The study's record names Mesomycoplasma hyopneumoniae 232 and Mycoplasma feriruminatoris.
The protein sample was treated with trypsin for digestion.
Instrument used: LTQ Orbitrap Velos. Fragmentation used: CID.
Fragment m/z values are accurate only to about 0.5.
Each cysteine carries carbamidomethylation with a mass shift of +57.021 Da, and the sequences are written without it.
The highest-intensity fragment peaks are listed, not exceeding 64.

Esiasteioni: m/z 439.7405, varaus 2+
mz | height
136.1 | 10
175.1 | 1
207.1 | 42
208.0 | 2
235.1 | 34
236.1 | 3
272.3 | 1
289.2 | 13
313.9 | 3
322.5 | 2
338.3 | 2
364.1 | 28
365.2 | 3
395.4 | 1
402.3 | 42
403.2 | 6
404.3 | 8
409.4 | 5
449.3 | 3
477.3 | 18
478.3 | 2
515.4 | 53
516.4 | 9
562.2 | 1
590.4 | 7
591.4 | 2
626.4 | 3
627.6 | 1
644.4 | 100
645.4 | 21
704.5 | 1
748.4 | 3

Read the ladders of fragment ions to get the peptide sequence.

At charge 2+, a precursor m/z of 439.7405 gives a neutral mass of 877.466 Da.

In the y series, reading runs from the C-terminus and begins at water plus a proton (19.018):
y1 175.1: +156.1 = R
y2 289.2: +114.1 = N
y3 402.3: +113.1 = L/I
y4 515.4: +113.1 = L/I
y5 644.4: +129.0 = E
What remains between the final y ion and the whole peptide (MH+)? 234.1 = a gap (could be A + Y, or F + S, or H + P, or M(+15.99) + S, in either order)

b ions, from the N-terminus, starting at a proton (1.007):
b2 235.1: +234.1 = a gap (could be A + Y, or F + S, or H + P, or M(+15.99) + S, in either order)
b3 364.1: +129.0 = E
b4 477.3: +113.2 = L/I
b5 590.4: +113.1 = L/I
Difference between MH+ less water and the last b ion: 270.1 = a gap (could be N + R, in either order)

What the steps support is [gap 234.1]ELLNR; they leave the rest open. Each L may be isoleucine.

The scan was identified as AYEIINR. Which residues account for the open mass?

Gap 234.1 -> AY (234.100)
Whole peptide: calculated 877.466 Da, measured 877.466.

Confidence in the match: 99%
Assigned peaks: 175.1 (y1); 289.2 (y2); 402.3 (y3); 515.4 (y4); 644.4 (y5); 404.3 (y6²⁺); 235.1 (b2); 364.1 (b3); 477.3 (b4); 590.4 (b5); 626.4 (y5-H2O); 313.9 (y5-H2O²⁺); 207.1 (a2); 449.3 (a4); 136.1 (Imm-Y); 365.2 (b3 isotope); 403.2 (y3 isotope); 478.3 (b4 isotope); 516.4 (y4 isotope); 591.4 (b5 isotope); 627.6 (y5-H2O isotope); 645.4 (y5 isotope)